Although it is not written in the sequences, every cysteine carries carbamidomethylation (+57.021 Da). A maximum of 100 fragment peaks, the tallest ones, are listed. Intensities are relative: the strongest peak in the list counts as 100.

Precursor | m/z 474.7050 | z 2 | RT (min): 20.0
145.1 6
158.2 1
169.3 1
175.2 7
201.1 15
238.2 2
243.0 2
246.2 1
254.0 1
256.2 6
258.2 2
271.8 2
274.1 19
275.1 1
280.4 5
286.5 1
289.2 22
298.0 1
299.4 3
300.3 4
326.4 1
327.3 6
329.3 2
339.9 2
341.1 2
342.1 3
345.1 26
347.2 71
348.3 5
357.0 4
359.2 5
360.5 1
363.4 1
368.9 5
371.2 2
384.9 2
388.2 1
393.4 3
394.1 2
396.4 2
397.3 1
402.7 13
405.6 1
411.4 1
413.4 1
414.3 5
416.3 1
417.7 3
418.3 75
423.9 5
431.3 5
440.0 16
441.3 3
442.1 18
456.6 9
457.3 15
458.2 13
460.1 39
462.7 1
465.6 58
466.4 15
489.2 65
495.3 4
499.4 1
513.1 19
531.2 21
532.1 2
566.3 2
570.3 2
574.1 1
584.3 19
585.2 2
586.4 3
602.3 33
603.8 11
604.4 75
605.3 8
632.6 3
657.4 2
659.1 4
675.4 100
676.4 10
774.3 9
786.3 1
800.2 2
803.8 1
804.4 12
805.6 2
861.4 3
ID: SGEADAAGDR 99%
Mods: none
Monoisotopic mass: 947.3945 Da
Matched intensity: 76%
Bonds covered: 8 of 9
Neutral mass: 947.395 Da
Stretches of unproven order: G8-D9
Marked peaks:
145.1 b2
175.2 y1
256.2 b3-H2O
274.1 b3
345.1 b4
347.2 y3
402.7 y8²⁺
418.3 y4
431.3 y9²⁺
442.1 b5-H2O
460.1 b5
465.6 parent-H2O²⁺
489.2 y5
513.1 b6-H2O
531.2 b6
532.1 b6 13C
584.3 b7-H2O
585.2 b7-H2O 13C
586.4 y6-H2O
602.3 b7
604.4 y6
605.3 y6 13C
657.4 y7-H2O
675.4 y7
676.4 y7 13C
774.3 b9
804.4 y8
805.6 y8 13C
861.4 y9

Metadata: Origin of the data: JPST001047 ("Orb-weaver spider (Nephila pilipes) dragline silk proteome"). The sample was prepared from Nephila pilipes. Sample conditions: material: dragline silk. The proteins had been digested by trypsin. Note that the instrument was LTQ Orbitrap. MS2 resolution: low (0.5 m/z tolerance).